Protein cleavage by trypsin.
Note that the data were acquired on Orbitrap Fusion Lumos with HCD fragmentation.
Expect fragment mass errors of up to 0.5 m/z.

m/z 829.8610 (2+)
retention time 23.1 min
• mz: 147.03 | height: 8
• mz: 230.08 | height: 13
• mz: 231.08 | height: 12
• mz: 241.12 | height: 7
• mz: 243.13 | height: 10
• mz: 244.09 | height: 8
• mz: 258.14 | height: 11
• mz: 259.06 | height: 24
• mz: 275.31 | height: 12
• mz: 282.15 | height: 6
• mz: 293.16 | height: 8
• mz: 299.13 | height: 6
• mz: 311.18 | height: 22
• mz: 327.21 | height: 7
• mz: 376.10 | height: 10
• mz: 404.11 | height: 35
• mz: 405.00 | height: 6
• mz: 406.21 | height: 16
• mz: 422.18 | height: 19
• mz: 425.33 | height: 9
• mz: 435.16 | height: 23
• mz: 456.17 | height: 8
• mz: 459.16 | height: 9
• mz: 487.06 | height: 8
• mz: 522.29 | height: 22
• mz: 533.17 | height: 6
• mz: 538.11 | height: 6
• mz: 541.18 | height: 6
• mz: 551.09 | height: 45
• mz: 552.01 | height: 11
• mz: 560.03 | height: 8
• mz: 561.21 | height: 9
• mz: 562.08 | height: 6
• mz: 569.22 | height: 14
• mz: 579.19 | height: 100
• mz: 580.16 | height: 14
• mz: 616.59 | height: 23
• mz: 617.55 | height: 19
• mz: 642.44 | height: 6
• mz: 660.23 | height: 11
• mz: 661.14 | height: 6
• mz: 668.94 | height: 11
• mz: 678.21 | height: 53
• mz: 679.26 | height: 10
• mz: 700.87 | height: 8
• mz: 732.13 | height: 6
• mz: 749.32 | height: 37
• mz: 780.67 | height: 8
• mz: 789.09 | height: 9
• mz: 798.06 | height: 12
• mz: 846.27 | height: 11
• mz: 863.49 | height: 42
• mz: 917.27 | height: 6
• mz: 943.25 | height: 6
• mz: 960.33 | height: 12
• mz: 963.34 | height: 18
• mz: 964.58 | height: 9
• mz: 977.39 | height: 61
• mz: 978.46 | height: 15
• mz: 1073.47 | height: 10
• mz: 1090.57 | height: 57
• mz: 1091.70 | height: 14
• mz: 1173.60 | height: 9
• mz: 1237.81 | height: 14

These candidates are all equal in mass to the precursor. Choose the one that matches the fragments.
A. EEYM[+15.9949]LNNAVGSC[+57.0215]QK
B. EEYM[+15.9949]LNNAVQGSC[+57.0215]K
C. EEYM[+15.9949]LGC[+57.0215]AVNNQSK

Candidate A, EEYM[+15.9949]LNNAVGSC[+57.0215]QK. The matched b and y ions number 15 for A, 12 for B and 8 for C.

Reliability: confident, 99%
Assignments: 147.03: y1+ | 275.31: y2+ | 435.16: y3+ | 522.29: y4+ | 579.19: y5+ | 678.21: y6+ | 749.32: y7+ | 863.49: y8+ | 977.39: y9+ | 1090.57: y10+ | 1237.81: y11+ | 700.87: y12++ | 259.06: b2+ | 422.18: b3+ | 569.22: b4+ | 258.14: y2-NH3+ | 561.21: y5-H2O+ | 660.23: y6-H2O+ | 846.27: y8-NH3+ | 960.33: y9-NH3+ | 1073.47: y10-NH3+ | 241.12: b2-H2O+ | 404.11: b3-H2O+ | 551.09: b4-H2O+ | 963.34: b8-H2O+ | 541.18: a4+ | 405.00: b3-H2O+ isotope | 552.01: b4-H2O+ isotope | 580.16: y5+ isotope | 661.14: y6-H2O+ isotope | 679.26: y6+ isotope | 978.46: y9+ isotope | 1091.70: y10+ isotope